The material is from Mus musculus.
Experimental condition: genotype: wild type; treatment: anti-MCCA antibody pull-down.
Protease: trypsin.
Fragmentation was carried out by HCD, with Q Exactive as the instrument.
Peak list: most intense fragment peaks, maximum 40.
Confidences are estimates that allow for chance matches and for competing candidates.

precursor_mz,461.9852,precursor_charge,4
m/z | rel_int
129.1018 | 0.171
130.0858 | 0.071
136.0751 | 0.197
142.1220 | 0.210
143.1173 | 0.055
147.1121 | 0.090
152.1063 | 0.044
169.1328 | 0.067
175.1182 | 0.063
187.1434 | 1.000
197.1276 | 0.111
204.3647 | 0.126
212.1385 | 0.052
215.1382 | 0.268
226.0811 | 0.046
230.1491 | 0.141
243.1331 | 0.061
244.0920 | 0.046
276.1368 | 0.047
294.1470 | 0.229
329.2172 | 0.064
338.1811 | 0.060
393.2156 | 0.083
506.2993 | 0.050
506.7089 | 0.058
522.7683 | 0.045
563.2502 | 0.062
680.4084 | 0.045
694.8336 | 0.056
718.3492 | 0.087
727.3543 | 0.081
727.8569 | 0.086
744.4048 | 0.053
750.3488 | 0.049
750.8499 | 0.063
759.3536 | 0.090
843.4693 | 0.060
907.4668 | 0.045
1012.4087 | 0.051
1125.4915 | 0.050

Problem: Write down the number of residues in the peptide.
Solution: A total of 15 residues.

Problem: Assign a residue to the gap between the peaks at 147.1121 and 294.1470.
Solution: The spacing of 147.0349 matches methionine (M) with oxidation, whose residue mass is 147.0354.

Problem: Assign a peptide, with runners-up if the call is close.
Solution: ITIENTEHYTHLVM[+15.9949]K
Confidence: 0.99
Other candidates: none found

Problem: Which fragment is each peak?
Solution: 129.1018: y1-H2O, 130.0858: y1-NH3, 136.0751: imm. Y, 147.1121: y1, 187.1434: a2, 197.1276: b2-H2O, 215.1382: b2, 226.0811: EN-H2O internal, 230.1491: y2-CH4SO, 243.1331: IE internal, 244.0920: EN internal, 276.1368: y2-H2O, 294.1470: y2, 329.2172: y3-CH4SO, 393.2156: y3, 506.2993: y4, 522.7683: y8^2, 680.4084: y6-CH4SO, 694.8336: y11^2, 718.3492: b12-NH3^2, 727.3543: y12-CH4SO^2, 727.8569: y12-CH4SO^2 iso1, 744.4048: y6, 750.3488: y12-H2O^2, 750.8499: y12-H2O^2 iso1, 759.3536: y12^2, 843.4693: y7-CH4SO, 907.4668: y7

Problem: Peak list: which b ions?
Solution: b2.

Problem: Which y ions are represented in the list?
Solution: y1, y2, y3, y4, y6, y7, y8, y11 and y12.

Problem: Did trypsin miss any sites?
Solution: None were missed.

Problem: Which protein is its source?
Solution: Titin (Ttn, A2ASS6), residues 32464 to 32478.